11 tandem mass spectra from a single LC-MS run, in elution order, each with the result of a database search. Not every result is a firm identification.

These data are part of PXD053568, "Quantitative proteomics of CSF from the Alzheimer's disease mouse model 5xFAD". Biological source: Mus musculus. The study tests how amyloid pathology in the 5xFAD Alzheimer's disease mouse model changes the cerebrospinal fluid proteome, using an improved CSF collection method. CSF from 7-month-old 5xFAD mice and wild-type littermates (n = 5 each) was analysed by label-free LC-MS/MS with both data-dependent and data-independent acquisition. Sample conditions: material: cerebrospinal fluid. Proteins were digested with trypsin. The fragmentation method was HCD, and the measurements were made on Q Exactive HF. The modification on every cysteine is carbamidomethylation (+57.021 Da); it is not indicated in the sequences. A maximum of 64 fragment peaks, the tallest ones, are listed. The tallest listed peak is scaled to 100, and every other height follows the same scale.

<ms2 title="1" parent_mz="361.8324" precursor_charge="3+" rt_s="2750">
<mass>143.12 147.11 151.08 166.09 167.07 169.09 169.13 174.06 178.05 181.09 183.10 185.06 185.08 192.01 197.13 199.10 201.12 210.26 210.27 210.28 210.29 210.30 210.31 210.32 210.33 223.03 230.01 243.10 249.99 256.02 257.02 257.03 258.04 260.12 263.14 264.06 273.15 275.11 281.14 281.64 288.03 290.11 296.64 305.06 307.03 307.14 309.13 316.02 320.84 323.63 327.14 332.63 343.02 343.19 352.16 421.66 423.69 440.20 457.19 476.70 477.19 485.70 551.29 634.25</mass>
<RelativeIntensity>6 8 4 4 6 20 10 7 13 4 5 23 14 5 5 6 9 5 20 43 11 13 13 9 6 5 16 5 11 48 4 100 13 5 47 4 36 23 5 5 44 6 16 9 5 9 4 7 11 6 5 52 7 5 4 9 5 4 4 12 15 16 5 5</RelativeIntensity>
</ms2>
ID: LGPGVSDICK plus a calcium ion in place of two protons (+37.947 Da), site not determined (about even, 40%)
Peak labels:
485.70: y9++
477.19: y9-NH3++
476.70: y9-H2O++
307.14: y2
147.11: y1
290.11: y2-NH3
143.12: a2
457.19: y8++

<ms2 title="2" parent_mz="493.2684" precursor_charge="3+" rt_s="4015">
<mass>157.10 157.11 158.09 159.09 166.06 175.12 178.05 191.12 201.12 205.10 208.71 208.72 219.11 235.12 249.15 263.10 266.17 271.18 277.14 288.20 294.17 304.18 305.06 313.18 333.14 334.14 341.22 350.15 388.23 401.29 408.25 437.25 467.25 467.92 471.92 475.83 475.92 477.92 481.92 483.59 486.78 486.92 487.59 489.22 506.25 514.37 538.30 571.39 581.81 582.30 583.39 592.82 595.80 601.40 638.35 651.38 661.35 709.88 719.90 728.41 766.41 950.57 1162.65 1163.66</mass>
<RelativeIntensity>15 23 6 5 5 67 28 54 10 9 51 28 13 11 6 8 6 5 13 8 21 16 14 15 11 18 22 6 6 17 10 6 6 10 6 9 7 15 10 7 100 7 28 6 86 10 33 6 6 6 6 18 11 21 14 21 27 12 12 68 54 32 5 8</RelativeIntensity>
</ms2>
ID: RHPDYSVSLLLR and a sodium ion in place of a proton (+21.982 Da), position not fixed by the fragments (highly likely, 90%)
Peak labels:
175.12: y1
950.57: y8
487.59: p-NH3+++
661.35: y11++
157.11: y1-H2O
601.40: y5
294.17: b2
592.82: y10++
401.29: y3
277.14: b2-NH3
595.80: b10++
514.37: y4
288.20: y2
158.09: y1-NH3
266.17: a2
583.39: y5-H2O
271.18: y2-NH3

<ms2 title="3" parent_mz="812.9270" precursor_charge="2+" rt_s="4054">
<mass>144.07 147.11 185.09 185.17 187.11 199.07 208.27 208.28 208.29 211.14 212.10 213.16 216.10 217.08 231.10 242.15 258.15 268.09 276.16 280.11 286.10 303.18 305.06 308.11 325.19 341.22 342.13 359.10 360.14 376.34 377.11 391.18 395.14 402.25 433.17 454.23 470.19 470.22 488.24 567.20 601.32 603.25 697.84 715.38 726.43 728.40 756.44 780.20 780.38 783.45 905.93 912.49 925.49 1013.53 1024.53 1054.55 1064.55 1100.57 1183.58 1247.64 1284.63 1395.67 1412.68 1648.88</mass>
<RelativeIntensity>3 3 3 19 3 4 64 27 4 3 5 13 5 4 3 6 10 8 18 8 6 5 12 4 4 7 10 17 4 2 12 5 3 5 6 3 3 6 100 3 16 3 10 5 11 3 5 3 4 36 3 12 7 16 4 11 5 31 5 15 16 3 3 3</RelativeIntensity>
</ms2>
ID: VLQTEENPLLPDEK (almost certain, 99%)
Elemental formula: C71H117N17O26; Calculated mass: 1623.8356 Da; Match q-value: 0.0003
Peak labels:
488.24: y4
185.17: a2
276.16: y2
601.32: y5
1284.63: y11
213.16: b2
1054.55: y9
342.13: PDE internal
258.15: y2-H2O
697.84: y12-H2O++
341.22: b3
470.22: y4-H2O
1183.58: y10
391.18: y3
1024.53: b9
325.19: NPL internal
360.14: TEE internal
1395.67: y12-NH3
1412.68: y12
454.23: ENPL internal
147.11: y1
470.19: EENP internal

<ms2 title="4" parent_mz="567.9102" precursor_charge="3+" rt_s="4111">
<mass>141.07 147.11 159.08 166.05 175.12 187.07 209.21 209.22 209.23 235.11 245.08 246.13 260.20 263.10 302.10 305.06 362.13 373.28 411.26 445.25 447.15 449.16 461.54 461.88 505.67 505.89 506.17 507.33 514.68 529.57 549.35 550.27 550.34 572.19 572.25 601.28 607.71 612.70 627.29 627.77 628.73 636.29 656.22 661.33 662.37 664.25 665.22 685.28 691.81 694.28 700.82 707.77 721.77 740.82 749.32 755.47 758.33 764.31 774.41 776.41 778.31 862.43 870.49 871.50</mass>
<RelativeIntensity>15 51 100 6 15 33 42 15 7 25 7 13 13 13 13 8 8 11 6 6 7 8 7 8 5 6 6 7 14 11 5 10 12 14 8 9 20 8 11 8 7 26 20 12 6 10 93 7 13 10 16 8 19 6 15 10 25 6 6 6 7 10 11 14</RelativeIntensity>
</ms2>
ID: DADEGDTLANSSDLLK with a calcium ion in place of two protons (+37.947 Da); the site is not settled (highly likely, 90%)
Peak labels:
159.08: a2
147.11: y1
187.07: b2
636.29: y12++
758.33: y14++
700.82: y13++
749.32: y14-H2O++
260.20: y2
302.10: b3
691.81: y13-H2O++
373.28: y3
529.57: y15+++
627.29: y12-H2O++
776.41: y7
662.37: y6
505.89: y14+++

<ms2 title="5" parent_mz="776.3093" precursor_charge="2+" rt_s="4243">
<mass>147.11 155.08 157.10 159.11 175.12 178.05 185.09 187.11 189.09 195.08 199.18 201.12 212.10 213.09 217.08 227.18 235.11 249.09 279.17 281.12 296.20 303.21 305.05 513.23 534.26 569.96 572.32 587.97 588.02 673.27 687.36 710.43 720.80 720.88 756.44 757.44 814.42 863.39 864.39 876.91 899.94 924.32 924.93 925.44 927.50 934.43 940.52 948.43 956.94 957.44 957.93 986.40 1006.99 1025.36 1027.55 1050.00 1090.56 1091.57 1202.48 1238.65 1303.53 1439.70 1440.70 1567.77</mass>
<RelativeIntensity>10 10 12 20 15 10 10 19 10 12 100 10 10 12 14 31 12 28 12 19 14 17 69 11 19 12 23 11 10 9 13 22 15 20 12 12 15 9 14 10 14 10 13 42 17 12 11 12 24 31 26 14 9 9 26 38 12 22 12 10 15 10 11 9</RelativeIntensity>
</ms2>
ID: M[+15.9949]TTTDQANCPDFL, carrying a sodium ion in place of a proton (+21.982 Da) at an undetermined site (about even, 40%)
Peak labels:
249.09: b2
1303.53: y11
986.40: y8
1202.48: y10
279.17: y2
513.23: y4
185.09: b2-CH4SO
673.27: y5

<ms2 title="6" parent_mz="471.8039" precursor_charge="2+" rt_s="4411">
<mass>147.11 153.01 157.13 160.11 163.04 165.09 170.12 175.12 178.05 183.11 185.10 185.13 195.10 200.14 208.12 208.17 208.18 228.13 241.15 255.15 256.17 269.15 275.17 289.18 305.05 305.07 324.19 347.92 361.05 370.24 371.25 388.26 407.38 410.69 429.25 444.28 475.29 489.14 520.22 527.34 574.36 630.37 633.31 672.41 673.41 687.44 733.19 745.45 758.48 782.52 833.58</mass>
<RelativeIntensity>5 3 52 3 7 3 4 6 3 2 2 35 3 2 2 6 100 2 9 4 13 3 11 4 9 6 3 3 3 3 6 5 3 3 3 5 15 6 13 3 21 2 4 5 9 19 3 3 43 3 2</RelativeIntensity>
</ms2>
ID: ALALVSLGAK (about even, 50%); ALAIVSLGAK (about even, 50%)
The I/L forms fit the peaks equally well.
Peak labels, assuming the first:
157.13: a2
758.48: y8
185.13: b2
574.36: y6
687.44: y7
475.29: y5
256.17: b3
275.17: y3
388.26: y4
147.11: y1
200.14: y2-H2O

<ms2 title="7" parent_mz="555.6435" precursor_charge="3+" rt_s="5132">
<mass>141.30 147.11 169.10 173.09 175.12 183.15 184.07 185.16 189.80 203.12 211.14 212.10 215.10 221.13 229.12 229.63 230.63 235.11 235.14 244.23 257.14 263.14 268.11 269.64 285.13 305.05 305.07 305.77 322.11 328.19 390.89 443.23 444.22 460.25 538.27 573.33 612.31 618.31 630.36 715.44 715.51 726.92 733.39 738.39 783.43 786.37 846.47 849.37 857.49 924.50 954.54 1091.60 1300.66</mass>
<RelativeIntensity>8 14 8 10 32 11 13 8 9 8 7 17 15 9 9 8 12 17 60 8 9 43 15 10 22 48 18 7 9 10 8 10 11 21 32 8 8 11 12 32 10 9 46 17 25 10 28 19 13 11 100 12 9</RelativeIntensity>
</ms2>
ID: VDLVFHPNIGLP[+15.9949]ATR (more likely than not, 70%)
Peak labels:
954.54: y9
175.12: y1
783.43: y14++
460.25: y4
215.10: b2
857.49: y8
230.63: y4++
1091.60: y10
630.36: y6
443.23: y4-NH3
328.19: b3
573.33: y5

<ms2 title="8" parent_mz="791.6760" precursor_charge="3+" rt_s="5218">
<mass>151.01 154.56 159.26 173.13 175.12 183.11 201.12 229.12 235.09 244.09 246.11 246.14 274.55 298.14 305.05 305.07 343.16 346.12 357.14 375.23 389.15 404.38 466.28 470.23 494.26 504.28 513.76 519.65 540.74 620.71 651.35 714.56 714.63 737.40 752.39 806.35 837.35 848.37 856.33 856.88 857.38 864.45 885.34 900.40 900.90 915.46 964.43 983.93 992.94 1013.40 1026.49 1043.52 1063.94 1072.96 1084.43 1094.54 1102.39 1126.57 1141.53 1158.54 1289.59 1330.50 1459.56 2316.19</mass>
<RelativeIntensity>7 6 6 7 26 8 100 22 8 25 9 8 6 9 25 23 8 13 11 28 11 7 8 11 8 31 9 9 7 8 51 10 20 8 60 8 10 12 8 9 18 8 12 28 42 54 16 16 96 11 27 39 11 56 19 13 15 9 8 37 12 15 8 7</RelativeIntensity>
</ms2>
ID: no confident match

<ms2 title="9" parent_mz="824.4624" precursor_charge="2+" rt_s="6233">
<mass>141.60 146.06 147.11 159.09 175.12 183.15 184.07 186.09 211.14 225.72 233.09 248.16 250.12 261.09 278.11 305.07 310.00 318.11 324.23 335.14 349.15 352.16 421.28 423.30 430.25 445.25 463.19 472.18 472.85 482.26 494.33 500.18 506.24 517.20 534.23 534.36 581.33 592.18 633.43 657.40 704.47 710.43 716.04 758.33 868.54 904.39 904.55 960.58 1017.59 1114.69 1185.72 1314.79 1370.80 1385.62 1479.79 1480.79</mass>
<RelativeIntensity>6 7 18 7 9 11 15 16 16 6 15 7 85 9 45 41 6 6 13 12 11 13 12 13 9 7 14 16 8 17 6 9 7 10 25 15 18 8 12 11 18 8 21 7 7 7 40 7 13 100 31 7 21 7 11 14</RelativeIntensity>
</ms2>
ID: NYGQAPLPLLVAYTK (almost certain, 99%)
Elemental formula: C78H122N18O21; Calculated mass: 1646.9032 Da; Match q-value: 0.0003
Peak labels:
1114.69: y10
250.12: a2
278.11: b2
904.55: y8
1185.72: y11
534.23: b5
1370.80: y13
581.33: y5
147.11: y1
482.26: y4
211.14: PL internal
186.09: GQ internal
534.36: PLPLL internal
463.19: b4
324.23: LPL internal
423.30: PLLV internal
335.14: b3
421.28: PLPL internal
633.43: PLPLLV internal
349.15: YGQ internal
183.15: PL-CO internal
657.40: y12++
517.20: b5-NH3
261.09: b2-NH3
506.24: a5
248.16: y2
494.33: PLLVA internal
318.11: b3-NH3

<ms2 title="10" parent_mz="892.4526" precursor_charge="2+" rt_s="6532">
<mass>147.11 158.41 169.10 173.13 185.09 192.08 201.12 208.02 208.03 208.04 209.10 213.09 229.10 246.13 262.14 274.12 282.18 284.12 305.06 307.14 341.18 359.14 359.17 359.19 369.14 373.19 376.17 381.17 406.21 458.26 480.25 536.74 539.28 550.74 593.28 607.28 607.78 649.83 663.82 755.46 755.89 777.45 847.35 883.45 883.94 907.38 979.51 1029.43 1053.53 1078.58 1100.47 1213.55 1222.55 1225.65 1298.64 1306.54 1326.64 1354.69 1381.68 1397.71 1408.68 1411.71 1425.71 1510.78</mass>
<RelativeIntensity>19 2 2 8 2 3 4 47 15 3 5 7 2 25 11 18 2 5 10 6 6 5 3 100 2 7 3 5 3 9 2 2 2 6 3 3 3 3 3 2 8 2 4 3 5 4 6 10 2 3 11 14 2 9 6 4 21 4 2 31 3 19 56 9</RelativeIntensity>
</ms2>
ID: CLVGEFVSDALLVPDK, carrying a sodium ion in place of a proton (+21.982 Da) at an undetermined site (highly likely, 90%)
Peak labels:
359.19: y3
1425.71: b13
1397.71: a13
246.13: a2
1326.64: b12
1411.71: y13
147.11: y1
274.12: b2
1213.55: b11
1100.47: b10
262.14: y2
1029.43: b9
1225.65: y11
1510.78: y14
458.26: y4
755.89: y14++
373.19: b3
213.09: PD internal
341.18: y3-H2O
979.51: y9
1298.64: a12
883.94: p-NH3++
1354.69: y12
1078.58: y10
883.45: p-H2O++
185.09: PD-CO internal
755.46: y7

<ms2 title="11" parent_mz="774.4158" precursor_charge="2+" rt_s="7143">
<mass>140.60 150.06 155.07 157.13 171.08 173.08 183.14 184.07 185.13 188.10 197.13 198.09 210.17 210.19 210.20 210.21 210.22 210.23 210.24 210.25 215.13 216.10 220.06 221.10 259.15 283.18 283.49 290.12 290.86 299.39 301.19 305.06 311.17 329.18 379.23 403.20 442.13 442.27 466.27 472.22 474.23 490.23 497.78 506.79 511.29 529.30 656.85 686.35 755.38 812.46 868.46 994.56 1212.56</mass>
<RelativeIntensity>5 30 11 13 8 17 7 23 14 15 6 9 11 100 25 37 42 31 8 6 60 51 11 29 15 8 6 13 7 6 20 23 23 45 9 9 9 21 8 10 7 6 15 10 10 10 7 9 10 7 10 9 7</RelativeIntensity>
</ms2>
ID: NTLISPVSISMALAM (almost certain, 99%)
Elemental formula: C67H118N16O21S2; Calculated mass: 1546.8099 Da; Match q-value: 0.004
Peak labels:
216.10: b2
329.18: b3
150.06: y1
221.10: y2
311.17: b3-H2O
442.27: b4
301.19: a3
188.10: a2
290.12: SMA internal
511.29: b5-H2O
529.30: b5
198.09: b2-H2O
994.56: b10-H2O
403.20: ISMA internal
812.46: b8